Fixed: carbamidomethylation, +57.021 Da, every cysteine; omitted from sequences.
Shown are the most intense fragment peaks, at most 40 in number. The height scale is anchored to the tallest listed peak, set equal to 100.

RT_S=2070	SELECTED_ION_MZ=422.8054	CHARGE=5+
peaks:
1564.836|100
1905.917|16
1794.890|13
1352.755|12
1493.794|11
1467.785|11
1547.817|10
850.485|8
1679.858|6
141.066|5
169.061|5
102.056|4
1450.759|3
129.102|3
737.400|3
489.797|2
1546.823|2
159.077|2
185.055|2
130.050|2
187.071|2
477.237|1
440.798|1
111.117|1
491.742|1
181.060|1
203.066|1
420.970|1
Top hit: EGEDDPDRSMKLSFRTRA
Est. probability: 0.99
Elemental formula: C86H140N28O32S
Calculated mass: 2108.9909 Da
Precursor error: -0.1 ppm
Share of listed intensity explained: 86%
Bond coverage: 9 of 17
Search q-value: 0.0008
Species: Mus musculus
Neutral mass: 2108.991 Da
Order taken from the database: E1-G2, R8-M10, S13-A18
Identified fragments: 737.400 -> y6, 850.485 -> y7 +L, 489.797 -> y8^2+ +K, 1352.755 -> y11 +RSM, 1467.785 -> y12 +D, 1564.836 -> y13 +P, 1679.858 -> y14 +D, 1794.890 -> y15 +D, 187.071 -> b2 +EG, 1450.759 -> y12-NH3, 1546.823 -> y13-H2O, 1547.817 -> y13-NH3, 1905.917 -> y16-H2O, 169.061 -> b2-H2O, 102.056 -> a1, 159.077 -> a2

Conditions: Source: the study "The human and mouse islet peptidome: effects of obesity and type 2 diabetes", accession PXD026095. Organisms in this study: Homo sapiens and Mus musculus. Protease digestion: not performed. Acquisition was done on Q Exactive.